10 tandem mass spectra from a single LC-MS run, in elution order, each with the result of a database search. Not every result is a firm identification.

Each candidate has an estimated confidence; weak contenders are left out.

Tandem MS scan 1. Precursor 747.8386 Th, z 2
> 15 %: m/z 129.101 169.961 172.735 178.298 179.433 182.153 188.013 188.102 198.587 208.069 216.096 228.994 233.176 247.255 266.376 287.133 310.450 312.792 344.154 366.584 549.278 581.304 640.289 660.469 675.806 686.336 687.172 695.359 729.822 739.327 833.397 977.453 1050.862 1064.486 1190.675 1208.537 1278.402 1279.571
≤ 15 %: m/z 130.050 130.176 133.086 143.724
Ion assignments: 549.28 (y(4)), 686.34 (y(5)), 833.40 (y(6)), 977.45 (y(8)), 1064.49 (y(9)), 1208.54 (y(11)), 1279.57 (y(12)), 640.29 (y(12) 2+), 675.81 (y(13) 2+), 216.10 (b(2)), 287.13 (b(3)), 344.15 (b(4)), 188.10 (a(2)), 739.33 (precursor-NH3 2+)
Candidate peptides:
#1 [Carbamidomethyl]-SAAGSSSGFHSWTR, probability 0.75
Neutral mass: 1493.663 Da

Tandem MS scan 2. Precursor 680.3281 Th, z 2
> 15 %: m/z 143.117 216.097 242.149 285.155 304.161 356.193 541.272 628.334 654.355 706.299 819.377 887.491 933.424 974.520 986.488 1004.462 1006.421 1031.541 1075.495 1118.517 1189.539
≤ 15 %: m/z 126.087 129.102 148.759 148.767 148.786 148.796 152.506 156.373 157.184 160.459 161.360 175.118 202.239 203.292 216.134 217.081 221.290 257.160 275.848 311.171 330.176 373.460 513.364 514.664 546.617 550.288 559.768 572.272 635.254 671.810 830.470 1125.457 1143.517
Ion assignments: 175.12 (y(1)), 304.16 (y(2)), 635.25 (y(5)), 706.30 (y(6)), 819.38 (y(7)), 933.42 (y(8)), 1004.46 (y(9)), 1075.50 (y(10)), 1189.54 (y(11)), 285.16 (b(2)), 356.19 (b(3)), 541.27 (b(5)), 654.36 (b(6)), 143.12 (a(1)), 257.16 (a(2)), 671.81 (precursor-NH3 2+), 217.08 (internal-TD)
Candidate peptides:
#1 [Carbamidomethyl]-INAANIATDDER, probability 0.85
Chemical formula: C54H90N18O23 | Error: -0.7 ppm | Bond coverage: 9 of 11 | Protein match: Sodium/potassium-transporting ATPase subunit beta-2 (ATP1B2, P14415) | Protein positions: 263-274 | Species: Homo sapiens | Neutral mass: 1358.642 Da | Residues whose order the peaks leave open: T8-D10

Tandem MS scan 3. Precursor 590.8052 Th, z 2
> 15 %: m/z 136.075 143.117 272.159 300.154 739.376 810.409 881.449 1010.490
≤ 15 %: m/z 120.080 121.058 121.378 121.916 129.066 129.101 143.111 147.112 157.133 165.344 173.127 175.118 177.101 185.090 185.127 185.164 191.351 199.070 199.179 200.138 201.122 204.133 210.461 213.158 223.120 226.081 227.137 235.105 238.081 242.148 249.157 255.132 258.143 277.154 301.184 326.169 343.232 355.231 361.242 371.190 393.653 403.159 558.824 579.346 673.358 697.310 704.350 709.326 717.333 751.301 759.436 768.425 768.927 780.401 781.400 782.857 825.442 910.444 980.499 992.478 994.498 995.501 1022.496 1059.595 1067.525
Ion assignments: 147.11 (y(1)), 361.24 (y(3)), 579.35 (y(5)), 739.38 (y(6)), 810.41 (y(7)), 881.45 (y(8)), 1010.49 (y(9)), 300.15 (b(2)), 371.19 (b(3)), 129.10 (y(1)-H2O), 343.23 (y(3)-H2O), 992.48 (y(9)-H2O), 143.12 (a(1)), 272.16 (a(2)), 120.08 (imm(F))
Candidate peptides:
#1 [Carbamidomethyl]-IEAAC[Carbamidomethyl]FATIK, probability 0.75
Neutral mass: 1179.596 Da

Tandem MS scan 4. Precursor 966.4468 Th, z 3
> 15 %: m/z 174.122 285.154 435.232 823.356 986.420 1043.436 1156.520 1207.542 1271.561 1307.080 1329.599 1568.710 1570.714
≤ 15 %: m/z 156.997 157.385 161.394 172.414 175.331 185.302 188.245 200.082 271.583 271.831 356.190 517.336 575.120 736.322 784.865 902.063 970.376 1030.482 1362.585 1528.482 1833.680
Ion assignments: 435.23 (y(3)), 736.32 (y(6)), 823.36 (y(7)), 986.42 (y(8)), 1043.44 (y(9)), 1156.52 (y(10)), 1568.71 (y(14)), 784.87 (y(14) 2+), 1271.56 (y(23) 2+), 1307.08 (y(24) 2+), 285.15 (b(2)), 356.19 (b(3)), 1329.60 (b(12))
Candidate peptides:
#1 [Carbamidomethyl]-VQAENDFGKGPEPESVIGYSGEDYPR, probability 0.30
Neutral mass: 2896.319 Da

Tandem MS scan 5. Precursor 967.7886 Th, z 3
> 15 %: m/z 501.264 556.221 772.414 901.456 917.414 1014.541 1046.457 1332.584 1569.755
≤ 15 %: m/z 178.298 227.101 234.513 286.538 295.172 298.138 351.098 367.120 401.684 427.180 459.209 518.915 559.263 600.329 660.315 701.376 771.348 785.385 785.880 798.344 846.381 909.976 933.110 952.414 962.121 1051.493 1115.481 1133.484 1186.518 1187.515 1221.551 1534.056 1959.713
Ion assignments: 501.26 (y(4)), 600.33 (y(5)), 701.38 (y(6)), 772.41 (y(7)), 901.46 (y(8)), 1014.54 (y(9)), 1569.76 (y(14)), 785.39 (y(14) 2+), 559.26 (b(5)), 660.32 (b(6)), 846.38 (b(8)), 917.41 (b(9)), 1046.46 (b(10)), 1133.48 (b(11)), 1332.58 (b(13)), 771.35 (b(7)-H2O), 1115.48 (b(11)-H2O), 1186.52 (b(12)-H2O), 227.10 (internal-PE), 298.14 (internal-PEA), 427.18 (internal-PEAE), 556.22 (internal-PEAEE), 785.88 (y(14) 2+ isotope), 1187.52 (b(12)-H2O isotope)
Candidate peptides:
#1 [Carbamidomethyl]-IGTETTEGAESAQPEAEELEATVPQEK, probability 0.65
Neutral mass: 2900.344 Da

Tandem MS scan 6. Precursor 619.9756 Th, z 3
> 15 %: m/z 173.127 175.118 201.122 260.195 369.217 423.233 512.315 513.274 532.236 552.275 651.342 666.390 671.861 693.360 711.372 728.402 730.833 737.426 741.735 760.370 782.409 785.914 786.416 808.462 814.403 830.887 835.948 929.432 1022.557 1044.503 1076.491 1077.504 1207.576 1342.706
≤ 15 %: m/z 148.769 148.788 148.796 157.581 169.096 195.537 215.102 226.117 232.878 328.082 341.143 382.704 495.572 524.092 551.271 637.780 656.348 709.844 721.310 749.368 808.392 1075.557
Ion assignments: 175.12 (y(1)), 423.23 (y(3)), 552.28 (y(4)), 651.34 (y(5)), 814.40 (y(6)), 929.43 (y(7)), 1076.49 (y(8)), 513.27 (b(4)), 711.37 (b(6)), 782.41 (b(7)), 1044.50 (b(9)), 1207.58 (b(10)), 693.36 (b(6)-H2O), 382.70 (b(7)-H2O 2+), 532.24 (internal-PTAFD)
Candidate peptides:
#1 [Carbamidomethyl]-GRELPTAFDYVEFTR, probability 0.40
#2 GRE[Carbamidomethyl]LPTAFDYVEFTR, probability 0.15
Same sequence; the site is what is uncertain.
Neutral mass: 1856.905 Da

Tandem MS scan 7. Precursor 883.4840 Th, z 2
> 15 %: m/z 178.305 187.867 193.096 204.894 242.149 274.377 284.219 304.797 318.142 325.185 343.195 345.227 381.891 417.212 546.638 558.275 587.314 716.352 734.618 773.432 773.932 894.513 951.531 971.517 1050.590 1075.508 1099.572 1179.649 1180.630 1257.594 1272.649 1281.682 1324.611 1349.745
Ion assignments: 894.51 (y(8)), 951.53 (y(9)), 1050.59 (y(10)), 1179.65 (y(11)), 1349.75 (y(13)), 773.43 (y(15) 2+), 318.14 (b(2)), 417.21 (b(3)), 587.31 (b(5)), 716.35 (b(6)), 193.10 (a(1)), 773.93 (y(15) 2+ isotope)
Candidate peptides:
#1 [Carbamidomethyl]-YPVGIEVGPQPQGVLR, probability 0.40
Neutral mass: 1764.953 Da

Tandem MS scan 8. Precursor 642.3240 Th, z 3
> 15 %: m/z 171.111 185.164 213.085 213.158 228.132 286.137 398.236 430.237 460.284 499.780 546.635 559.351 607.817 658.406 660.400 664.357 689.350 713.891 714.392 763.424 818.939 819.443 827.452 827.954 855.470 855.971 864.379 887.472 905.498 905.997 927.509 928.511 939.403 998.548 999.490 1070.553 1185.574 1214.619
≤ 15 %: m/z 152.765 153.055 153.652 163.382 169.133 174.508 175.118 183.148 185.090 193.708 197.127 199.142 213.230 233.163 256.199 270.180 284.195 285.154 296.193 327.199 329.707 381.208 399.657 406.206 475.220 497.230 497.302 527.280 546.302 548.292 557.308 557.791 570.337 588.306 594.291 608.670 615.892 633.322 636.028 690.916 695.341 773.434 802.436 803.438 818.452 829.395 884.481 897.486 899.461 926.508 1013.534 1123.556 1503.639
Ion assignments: 658.41 (y(6)), 329.71 (y(6) 2+), 773.43 (y(7)), 887.47 (y(8)), 171.11 (b(1)), 284.20 (b(2)), 594.29 (b(4)), 695.34 (b(5)), 939.40 (b(7)), 256.20 (a(2))
Candidate peptides:
#1 [Carbamidomethyl]-ILYM[Oxidation]TDEVNDPSLTIK, probability 0.40
Neutral mass: 1923.950 Da

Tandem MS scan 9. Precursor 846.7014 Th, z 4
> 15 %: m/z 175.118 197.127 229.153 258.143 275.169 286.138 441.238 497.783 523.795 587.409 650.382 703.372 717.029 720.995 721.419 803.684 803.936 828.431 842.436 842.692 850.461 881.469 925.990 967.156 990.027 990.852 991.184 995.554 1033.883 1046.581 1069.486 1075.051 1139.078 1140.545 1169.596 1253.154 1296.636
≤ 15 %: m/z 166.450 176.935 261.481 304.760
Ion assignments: 275.17 (y(2)), 650.38 (y(5)), 721.42 (y(6)), 850.46 (y(7)), 1046.58 (y(9)), 523.80 (y(9) 2+), 1139.08 (y(19) 2+), 990.85 (y(25) 3+), 803.68 (y(27) 4+), 286.14 (b(2)), 881.47 (b(7)), 441.24 (b(7) 2+), 497.78 (b(8) 2+), 925.99 (b(15) 2+), 990.03 (b(16) 2+), 1169.60 (b(19) 2+), 258.14 (a(2)), 842.44 (precursor-NH3 4+), 197.13 (internal-PV), 803.94 (y(27) 4+ isotope), 842.69 (precursor-NH3 4+ isotope), 991.18 (y(25) 3+ isotope)
Candidate peptides:
#1 [Carbamidomethyl]-DIKPQLELIEDEEKLKETEPVEAYVIQK, probability 0.25
#2 D[Carbamidomethyl]IKPQLELIEDEEKLKETEPVEAYVIQK, probability 0.05
Same sequence; the site is what is uncertain.
Neutral mass: 3382.776 Da

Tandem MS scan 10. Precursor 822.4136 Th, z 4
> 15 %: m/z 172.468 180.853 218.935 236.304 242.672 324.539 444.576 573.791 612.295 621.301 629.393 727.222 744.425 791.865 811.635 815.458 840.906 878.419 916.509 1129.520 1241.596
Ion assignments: nothing assigned
Candidate peptides: no confident match
Neutral mass: 3285.625 Da

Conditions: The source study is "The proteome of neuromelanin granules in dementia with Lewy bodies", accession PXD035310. The specimen is from Homo sapiens. Exploratory study of the proteome of neuromelanin granules and the surrounding substantia nigra tissue, isolated by laser microdissection from post-mortem brains of dementia with Lewy bodies cases and healthy controls. Global label-free data-dependent proteomics was validated by targeted parallel reaction monitoring. The proteins underwent trypsin digestion. The spectra come from Orbitrap Fusion Lumos, and fragmentation was by HCD.